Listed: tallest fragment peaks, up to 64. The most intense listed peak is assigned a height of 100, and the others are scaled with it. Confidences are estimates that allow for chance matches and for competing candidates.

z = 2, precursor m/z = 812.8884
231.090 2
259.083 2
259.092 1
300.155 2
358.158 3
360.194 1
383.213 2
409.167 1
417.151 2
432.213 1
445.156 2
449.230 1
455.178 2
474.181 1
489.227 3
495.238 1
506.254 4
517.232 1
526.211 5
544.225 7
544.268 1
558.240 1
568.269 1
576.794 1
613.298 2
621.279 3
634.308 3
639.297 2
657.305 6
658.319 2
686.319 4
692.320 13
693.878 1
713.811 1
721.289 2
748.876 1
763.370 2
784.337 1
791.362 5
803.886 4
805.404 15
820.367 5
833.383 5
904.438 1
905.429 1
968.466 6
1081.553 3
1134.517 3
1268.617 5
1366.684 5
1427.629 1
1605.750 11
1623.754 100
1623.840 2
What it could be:
  EEVDALYIADGHHR	near certain
Mods: none
Monoisotopic mass: 1623.7641 Da
Error: -1.2 ppm
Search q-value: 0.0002
Protein: DUF1015 domain-containing protein (Amuc_0704, B2UQ06)
Residues whose order the peaks leave open: H12-R14
Ion assignments:
231.090 2 none
259.083 2 none
259.092 1 b2+
300.155 2 internal-DAL
358.158 3 b3+
360.194 1 none
383.213 2 none
409.167 1 none
417.151 2 none
432.213 1 y3-NH3+
445.156 2 none
449.230 1 y3+
455.178 2 b4-H2O+
474.181 1 none
489.227 3 y4-NH3+
495.238 1 none
506.254 4 y4+
517.232 1 none
526.211 5 b5-H2O+
544.225 7 b5+
544.268 1 none
558.240 1 none
568.269 1 none
576.794 1 y10++
613.298 2 none
621.279 3 y5+
634.308 3 y11++
639.297 2 b6-H2O+
657.305 6 b6+
658.319 2 none
686.319 4 none
692.320 13 y6+
693.878 1 none
713.811 1 none
721.289 2 none
748.876 1 none
763.370 2 none
784.337 1 none
791.362 5 none
803.886 4 prec-H2O++
805.404 15 y7+
820.367 5 b7+
833.383 5 none
904.438 1 none
905.429 1 none
968.466 6 y8+
1081.553 3 y9+
1134.517 3 none
1268.617 5 none
1366.684 5 y12+
1427.629 1 none
1605.750 11 none
1623.754 100 none
1623.840 2 none

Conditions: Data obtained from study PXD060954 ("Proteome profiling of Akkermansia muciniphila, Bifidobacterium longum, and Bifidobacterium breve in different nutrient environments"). Biological source: Akkermansia muciniphila ATCC BAA-835. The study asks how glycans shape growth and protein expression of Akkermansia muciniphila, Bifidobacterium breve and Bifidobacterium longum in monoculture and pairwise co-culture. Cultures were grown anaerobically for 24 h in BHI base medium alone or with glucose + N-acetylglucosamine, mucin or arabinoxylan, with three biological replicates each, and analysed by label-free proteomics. Protease used: trypsin. Instrument | timsTOF Pro.